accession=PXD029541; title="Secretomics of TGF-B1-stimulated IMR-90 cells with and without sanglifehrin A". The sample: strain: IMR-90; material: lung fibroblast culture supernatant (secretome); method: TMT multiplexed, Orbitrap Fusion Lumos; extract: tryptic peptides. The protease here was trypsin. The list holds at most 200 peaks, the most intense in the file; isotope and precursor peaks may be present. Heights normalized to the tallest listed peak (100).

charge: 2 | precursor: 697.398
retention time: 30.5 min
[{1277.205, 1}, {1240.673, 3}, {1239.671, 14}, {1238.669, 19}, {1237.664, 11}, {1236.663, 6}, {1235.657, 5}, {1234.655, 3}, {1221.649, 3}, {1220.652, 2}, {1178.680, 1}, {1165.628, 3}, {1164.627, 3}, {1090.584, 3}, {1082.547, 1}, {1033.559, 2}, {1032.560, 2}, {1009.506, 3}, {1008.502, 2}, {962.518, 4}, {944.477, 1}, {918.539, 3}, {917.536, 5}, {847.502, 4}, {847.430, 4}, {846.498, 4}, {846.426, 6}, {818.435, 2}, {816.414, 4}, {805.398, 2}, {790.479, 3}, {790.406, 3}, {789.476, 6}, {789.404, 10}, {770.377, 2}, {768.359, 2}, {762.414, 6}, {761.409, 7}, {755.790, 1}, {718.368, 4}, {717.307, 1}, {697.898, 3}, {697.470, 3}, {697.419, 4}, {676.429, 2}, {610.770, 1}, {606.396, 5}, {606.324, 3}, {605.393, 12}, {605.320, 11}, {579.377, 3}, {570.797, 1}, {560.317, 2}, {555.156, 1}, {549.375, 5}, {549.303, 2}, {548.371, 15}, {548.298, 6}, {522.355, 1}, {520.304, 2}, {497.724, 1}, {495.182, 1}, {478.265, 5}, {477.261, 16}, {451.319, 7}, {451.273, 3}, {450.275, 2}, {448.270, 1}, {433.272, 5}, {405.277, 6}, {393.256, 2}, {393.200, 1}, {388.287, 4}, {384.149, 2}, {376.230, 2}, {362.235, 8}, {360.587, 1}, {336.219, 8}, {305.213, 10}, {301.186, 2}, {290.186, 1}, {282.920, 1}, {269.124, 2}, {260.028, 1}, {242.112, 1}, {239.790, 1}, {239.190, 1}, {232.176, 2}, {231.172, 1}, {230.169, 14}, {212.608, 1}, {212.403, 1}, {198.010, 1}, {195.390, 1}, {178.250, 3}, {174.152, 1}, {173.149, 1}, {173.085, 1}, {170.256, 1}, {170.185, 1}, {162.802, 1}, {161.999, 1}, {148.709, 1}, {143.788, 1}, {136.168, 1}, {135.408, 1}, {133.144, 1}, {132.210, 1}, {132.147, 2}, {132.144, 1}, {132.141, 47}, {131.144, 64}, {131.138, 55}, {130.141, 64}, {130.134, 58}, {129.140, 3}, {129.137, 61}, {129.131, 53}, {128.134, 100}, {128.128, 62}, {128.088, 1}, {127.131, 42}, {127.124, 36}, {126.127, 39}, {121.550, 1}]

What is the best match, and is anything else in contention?
[+304.2071]-GDAGP[+15.9949]AGPK[+304.2071]
Confidence in the match: 90%

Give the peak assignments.
451.319 [y1 +K[+304.2071]], 548.371 [y2 +P], 605.393 [y3 +G], 676.429 [y4 +A], 789.476 [y5 +P[+15.9949]], 846.498 [y6 +G], 917.536 [y7 +A], 1032.560 [y8 +D], 362.235 [b1 +[+304.2071]-G], 477.261 [b2 +D], 548.298 [b3 +A], 605.320 [b4 +G], 718.368 [b5 +P[+15.9949]], 789.404 [b6 +A], 846.426 [b7 +G], 520.304 [a3], 761.409 [a6], 818.435 [a7], 242.112 [AGP[+15.9949] internal], 305.213 [whole tag], 126.127 [tag reporter], 127.124 [tag reporter], 127.131 [tag reporter], 128.128 [tag reporter], 128.134 [tag reporter], 129.131 [tag reporter], 129.137 [tag reporter], 129.140 [tag reporter], 130.134 [tag reporter], 130.141 [tag reporter], 131.138 [tag reporter], 131.144 [tag reporter], 132.141 [tag reporter], 132.144 [tag reporter], 132.147 [tag reporter], 133.144 [tag reporter], 478.265 [b2 iso1], 549.303 [b3 iso1], 549.375 [y2 iso1], 606.324 [b4 iso1], 606.396 [y3 iso1], 762.414 [a6 iso1], 790.406 [b6 iso1], 790.479 [y5 iso1], 847.430 [b7 iso1], 918.539 [y7 iso1], 1033.559 [y8 iso1]

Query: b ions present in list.
b1, b2, b3, b4, b5, b6 and b7.

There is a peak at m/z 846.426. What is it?
m/z 846.426 is b7: the first 7 residues (GDAGPAG), charge 1+.